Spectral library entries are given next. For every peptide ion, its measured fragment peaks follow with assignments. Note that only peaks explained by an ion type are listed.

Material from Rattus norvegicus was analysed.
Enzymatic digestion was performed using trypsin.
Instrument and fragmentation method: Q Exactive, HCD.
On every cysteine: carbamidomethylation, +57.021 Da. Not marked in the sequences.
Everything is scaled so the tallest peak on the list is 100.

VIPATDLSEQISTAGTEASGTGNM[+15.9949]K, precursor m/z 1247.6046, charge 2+
169.097/17 [internal PA]
185.164/20 [a2]
213.159/7 [b2]
270.143/24 [internal PAT]
294.147/8 [y2]
385.171/64 [internal PATD]
401.214/8 [y4-CH4SO]
465.213/19 [y4]
498.256/31 [internal PATDL]
559.284/9 [y6-CH4SO]
585.287/11 [internal PATDLS]
597.325/18 [b6]
623.282/28 [y6]
710.301/27 [y7]
717.349/9 [y8-CH4SO]
781.347/32 [y8]
910.395/18 [y9]
926.476/7 [b9]
1004.462/14 [y11-CH4SO]
1011.430/9 [y10]
1054.535/28 [b10]
1068.461/59 [y11]
1075.498/11 [y12-CH4SO]
1133.008/9 [y23-NH3²⁺]
1139.496/38 [y12]
1141.528/19 [y23²⁺]
1167.628/17 [b11]
1176.543/7 [y13-CH4SO]
1240.541/32 [y13]
1309.560/11 [y14-H2O]
1327.579/100 [y14]
1440.661/32 [y15]
1551.685/9 [y16-NH3]
1568.736/18 [y16]
1697.737/14 [y17]
1720.791/11 [y18-CH4SO]
1784.786/31 [y18]
2282.059/7 [y23]
Match confidence: 99%

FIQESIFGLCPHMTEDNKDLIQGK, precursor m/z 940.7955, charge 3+
147.113/11 [y1]
173.129/9 [internal SI-CO]
199.182/7 [internal LI-CO]
201.124/8 [internal SI]
204.134/14 [y2]
227.177/7 [internal LI]
230.115/14 [internal QE-CO]
233.165/100 [a2]
258.109/32 [internal QE]
261.160/31 [b2]
314.184/16 [y3-H2O]
315.167/19 [y3-NH3]
327.131/12 [internal QES-H2O]
331.143/8 [internal GLC]
332.193/31 [y3]
345.142/15 [internal QES]
389.217/32 [b3]
445.277/14 [y4]
518.263/10 [b4]
558.362/11 [y5]
587.282/19 [b5-H2O]
605.289/10 [b5]
673.381/10 [y6]
813.401/12 [y14²⁺]
915.524/17 [y8]
978.463/22 [y17²⁺]
1051.994/22 [y18²⁺]
1108.532/13 [y19²⁺]
1152.046/19 [y20²⁺]
1216.562/9 [y21²⁺]
1260.644/12 [y11]
1272.095/10 [y22-NH3²⁺]
1391.677/9 [y12]
1625.776/26 [y14]
1772.795/7 [b15-H2O]
1785.818/9 [y15]
Match confidence: 99%

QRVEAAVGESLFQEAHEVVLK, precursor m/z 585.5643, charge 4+
147.113/31 [y1]
242.186/5 [y2-H2O]
256.093/9 [internal GES-H2O]
260.197/27 [y2]
274.103/13 [internal GES]
328.183/5 [b6²⁺]
359.264/9 [y3]
458.334/5 [y4]
513.279/14 [b4]
600.323/8 [y10²⁺]
627.358/25 [a6]
638.335/7 [b6-NH3]
655.351/100 [b6]
724.440/10 [y6]
726.421/7 [a7]
754.421/22 [b7]
764.367/10 [b14-NH3²⁺]
793.411/9 [y14²⁺]
795.476/12 [y7]
811.440/11 [b8]
924.511/16 [y8]
1035.536/5 [y9-NH3]
1052.569/12 [y9]
1199.641/14 [y10]
Match confidence: 98%